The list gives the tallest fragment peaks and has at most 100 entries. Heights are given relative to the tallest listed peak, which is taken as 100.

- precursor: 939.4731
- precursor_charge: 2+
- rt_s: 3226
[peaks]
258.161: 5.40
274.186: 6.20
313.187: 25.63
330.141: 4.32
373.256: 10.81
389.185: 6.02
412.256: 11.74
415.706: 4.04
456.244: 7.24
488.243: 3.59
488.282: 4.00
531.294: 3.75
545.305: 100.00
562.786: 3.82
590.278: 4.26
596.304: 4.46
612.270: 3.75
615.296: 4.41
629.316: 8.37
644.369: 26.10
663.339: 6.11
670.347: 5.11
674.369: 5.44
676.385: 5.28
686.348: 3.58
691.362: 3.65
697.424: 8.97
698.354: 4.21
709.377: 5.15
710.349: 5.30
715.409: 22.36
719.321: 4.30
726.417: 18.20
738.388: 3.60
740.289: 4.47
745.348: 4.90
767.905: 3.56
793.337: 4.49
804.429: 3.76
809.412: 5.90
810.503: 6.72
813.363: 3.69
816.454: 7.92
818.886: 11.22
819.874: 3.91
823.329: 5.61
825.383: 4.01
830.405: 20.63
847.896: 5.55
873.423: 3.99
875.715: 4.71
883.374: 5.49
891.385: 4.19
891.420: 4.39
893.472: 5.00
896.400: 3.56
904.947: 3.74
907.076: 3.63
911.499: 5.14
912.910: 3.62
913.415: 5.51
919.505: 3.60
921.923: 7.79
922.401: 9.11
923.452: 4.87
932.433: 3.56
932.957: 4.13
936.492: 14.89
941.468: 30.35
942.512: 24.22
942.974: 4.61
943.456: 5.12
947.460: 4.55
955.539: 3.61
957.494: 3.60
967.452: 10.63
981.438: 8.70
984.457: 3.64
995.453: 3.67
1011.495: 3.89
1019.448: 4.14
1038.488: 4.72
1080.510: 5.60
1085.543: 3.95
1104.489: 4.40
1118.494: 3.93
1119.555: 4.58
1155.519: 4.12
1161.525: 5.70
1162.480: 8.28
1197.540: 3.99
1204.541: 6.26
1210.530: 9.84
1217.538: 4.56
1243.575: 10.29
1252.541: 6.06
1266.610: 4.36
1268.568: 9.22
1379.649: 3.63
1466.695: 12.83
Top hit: AQLVSNINAC[Trioxidation]TAVGDVVR (confidence 90%)
Modifications: trioxidation on C10 | Molecular formula: C76H132N24O29S | Calculated monoisotopic mass: 1876.9313 Da | Mass error: +0.2 ppm | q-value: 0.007 | Protein: T-complex protein 1 subunit eta (CCT7, Q9SF16) | Location: 23-40 | Species: Arabidopsis thaliana | Observed mass: 1876.932 Da
Ion assignments:
545.31	y5
644.37	y6
313.19	b3
715.41	y7
726.42	b7
1466.70	y14
412.26	b4
373.26	y3
967.45	y9
816.45	y8
274.19	y2
709.38	b7-NH3
911.50	b9
893.47	b9-H2O
1038.49	y10
1217.54	b12-NH3
596.30	b6-NH3
488.28	y4
1379.65	y13

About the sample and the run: Sampled organism(s): Arabidopsis thaliana. Proteins were cut into peptides with trypsin. The experiment used maXis as its mass spectrometer.